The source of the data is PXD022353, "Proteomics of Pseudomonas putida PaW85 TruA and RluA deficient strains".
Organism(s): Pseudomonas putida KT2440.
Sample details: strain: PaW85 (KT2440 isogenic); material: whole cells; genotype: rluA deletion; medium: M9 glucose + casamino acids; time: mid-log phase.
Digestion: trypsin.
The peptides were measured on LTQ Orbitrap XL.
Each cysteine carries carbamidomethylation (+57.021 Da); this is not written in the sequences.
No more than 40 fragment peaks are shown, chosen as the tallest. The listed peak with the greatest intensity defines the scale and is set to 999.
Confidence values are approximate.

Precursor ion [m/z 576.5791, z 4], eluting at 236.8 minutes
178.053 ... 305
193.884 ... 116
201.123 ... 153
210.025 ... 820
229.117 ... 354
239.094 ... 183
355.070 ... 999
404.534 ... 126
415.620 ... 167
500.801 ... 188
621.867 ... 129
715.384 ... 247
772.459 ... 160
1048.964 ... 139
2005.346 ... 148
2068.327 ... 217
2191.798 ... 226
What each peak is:
- 772.459: y6+
- 500.801: y8++
- 621.867: y10++
- 229.117: b2+
- 201.123: a2+
Sequence: VEHVLALLDAEIDLLQVEKR [60%]; or other [40%]